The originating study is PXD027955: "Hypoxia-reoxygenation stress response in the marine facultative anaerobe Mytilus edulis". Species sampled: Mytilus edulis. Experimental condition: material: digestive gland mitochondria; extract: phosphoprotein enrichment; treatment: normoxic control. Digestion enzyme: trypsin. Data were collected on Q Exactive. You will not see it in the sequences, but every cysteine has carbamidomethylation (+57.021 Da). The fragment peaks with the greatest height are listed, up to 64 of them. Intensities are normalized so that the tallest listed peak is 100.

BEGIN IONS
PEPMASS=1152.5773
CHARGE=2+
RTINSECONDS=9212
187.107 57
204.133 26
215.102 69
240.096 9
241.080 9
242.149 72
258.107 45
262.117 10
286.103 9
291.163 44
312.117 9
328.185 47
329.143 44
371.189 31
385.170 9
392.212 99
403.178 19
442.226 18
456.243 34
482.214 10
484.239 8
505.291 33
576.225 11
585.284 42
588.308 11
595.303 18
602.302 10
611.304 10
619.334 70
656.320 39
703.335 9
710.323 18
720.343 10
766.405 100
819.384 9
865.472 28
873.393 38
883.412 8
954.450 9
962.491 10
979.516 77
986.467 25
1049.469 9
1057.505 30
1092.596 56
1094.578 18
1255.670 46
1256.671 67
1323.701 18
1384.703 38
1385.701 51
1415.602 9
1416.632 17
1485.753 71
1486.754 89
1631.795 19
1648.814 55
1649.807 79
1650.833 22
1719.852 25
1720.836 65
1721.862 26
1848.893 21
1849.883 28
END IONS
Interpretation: DVLQEAYTEYLNVFNITSGK
Conf.: firm
Competing matches: none close
Modified residues: none | Formula: C104H158N24O35 | Mass error: +3.4 ppm | Share of listed intensity explained: 78% | Bonds covered: 17 of 19 | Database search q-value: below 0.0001 | Source protein: Uncharacterized protein (MEDL_38907, A0A8S3T4K1) | Protein positions: 197-216 | Organism: Mytilus edulis | Residues whose order the peaks leave open: D1-V2, G19-K20
Fragment annotation: 204.133 -> y2 +GK, 291.163 -> y3 +S, 392.212 -> y4 +T, 505.291 -> y5 +I, 619.334 -> y6 +N, 766.405 -> y7 +F, 865.472 -> y8 +V, 979.516 -> y9 +N, 1092.596 -> y10 +L, 1255.670 -> y11 +Y, 1384.703 -> y12 +E, 1485.753 -> y13 +T, 1648.814 -> y14 +Y, 1719.852 -> y15 +A, 1848.893 -> y16 +E, 215.102 -> b2 +DV, 328.185 -> b3 +L, 456.243 -> b4 +Q, 585.284 -> b5 +E, 656.320 -> b6 +A, 819.384 -> b7 +Y, 1049.469 -> b9 +TE, 962.491 -> y9-NH3, 1631.795 -> y14-NH3, 187.107 -> a2, 240.096 -> internal QE-H2O, 242.149 -> internal LQ, 258.107 -> internal QE, 262.117 -> internal FN, 329.143 -> internal QEA, 371.189 -> internal LQE, 442.226 -> internal LQEA, 1256.671 -> y11 isotope, 1385.701 -> y12 isotope, 1486.754 -> y13 isotope, 1649.807 -> y14 isotope, 1849.883 -> y16 isotope